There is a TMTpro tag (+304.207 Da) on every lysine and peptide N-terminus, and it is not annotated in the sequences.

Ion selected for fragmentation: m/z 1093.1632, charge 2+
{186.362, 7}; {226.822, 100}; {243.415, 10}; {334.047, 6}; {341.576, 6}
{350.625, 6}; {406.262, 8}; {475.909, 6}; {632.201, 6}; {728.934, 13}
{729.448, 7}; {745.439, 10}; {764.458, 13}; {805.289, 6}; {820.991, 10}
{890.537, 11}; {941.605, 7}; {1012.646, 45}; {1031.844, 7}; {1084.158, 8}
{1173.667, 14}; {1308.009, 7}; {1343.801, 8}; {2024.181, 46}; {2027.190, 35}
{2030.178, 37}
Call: TGKYDAVIALGTVIR 99%
Share of listed intensity explained: 33% | Bond coverage: 7 of 14 | Observed mass: 2184.312 Da
Annotated peaks:
{186.362, 7} [none]; {226.822, 100} [none]; {243.415, 10} [none]; {334.047, 6} [none]; {341.576, 6} [none]
{350.625, 6} [none]; {406.262, 8} [b1]; {475.909, 6} [none]; {632.201, 6} [none]; {728.934, 13} [b8^2]
{729.448, 7} [y7]; {745.439, 10} [none]; {764.458, 13} [b9^2]; {805.289, 6} [none]; {820.991, 10} [b10^2]
{890.537, 11} [y14^2]; {941.605, 7} [y9]; {1012.646, 45} [y10]; {1031.844, 7} [none]; {1084.158, 8} [p-H2O^2]
{1173.667, 14} [b5]; {1308.009, 7} [none]; {1343.801, 8} [b7]; {2024.181, 46} [none]; {2027.190, 35} [none]
{2030.178, 37} [none]

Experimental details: The proteins underwent trypsin digestion. MS instrument: Orbitrap Fusion Lumos.